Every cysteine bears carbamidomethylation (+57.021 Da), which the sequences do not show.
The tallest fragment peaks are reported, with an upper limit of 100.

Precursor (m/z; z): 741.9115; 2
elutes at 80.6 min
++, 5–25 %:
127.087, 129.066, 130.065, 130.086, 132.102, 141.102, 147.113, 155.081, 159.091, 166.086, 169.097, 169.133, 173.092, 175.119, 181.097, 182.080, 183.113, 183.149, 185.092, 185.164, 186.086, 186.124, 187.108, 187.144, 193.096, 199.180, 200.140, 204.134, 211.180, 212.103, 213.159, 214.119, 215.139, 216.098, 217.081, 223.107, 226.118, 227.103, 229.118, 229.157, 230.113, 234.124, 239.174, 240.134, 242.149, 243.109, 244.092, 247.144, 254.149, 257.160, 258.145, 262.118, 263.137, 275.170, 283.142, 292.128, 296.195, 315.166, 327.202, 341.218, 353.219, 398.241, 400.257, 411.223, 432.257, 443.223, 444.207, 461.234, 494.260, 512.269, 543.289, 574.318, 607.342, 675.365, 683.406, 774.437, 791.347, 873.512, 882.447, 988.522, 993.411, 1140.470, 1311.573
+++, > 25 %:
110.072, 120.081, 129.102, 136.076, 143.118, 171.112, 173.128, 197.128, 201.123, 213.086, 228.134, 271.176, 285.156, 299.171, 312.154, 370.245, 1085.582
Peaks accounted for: {"y1+": 147.113, "y2+": 204.134, "y4+": 461.234, "y5+": 574.318, "y6+": 675.365, "y7+": 774.437, "y9+": 988.522, "y10+": 1085.582, "y10++": 543.289, "b2+": 171.112, "b3+": 228.134, "b4+": 285.156, "b5+": 398.241, "y1-H2O+": 129.102, "y1-NH3+": 130.086, "y2-H2O+": 186.124, "y2-NH3+": 187.108, "y3-H2O+": 315.166, "y4-H2O+": 443.223, "y4-NH3+": 444.207, "a2+": 143.118, "a3+": 200.140, "a4+": 257.160, "a5+": 370.245, "internal AGG": 186.086, "internal AGGL": 299.171, "internal PDV": 312.154, "internal PDVV": 411.223, "internal PDVVT": 512.269}
Proposed peptide: VAGGLPDVVTIQEGK
Conf.: 0.99
Alternative assignments: nothing close
Formula: C65H111N17O22 | Calculated monoisotopic mass: 1481.8090 Da | Error: -0.3 ppm | Intensity explained: 43% | Cleavages seen: 11 of 14 | Precursor neutral mass: 1481.808 Da

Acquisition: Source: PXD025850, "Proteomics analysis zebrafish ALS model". The material is from Danio rerio. The sample: material: whole larvae; time: 6 days post fertilization. The peptides come from proteins digested with trypsin. Analysis was carried out on Q Exactive.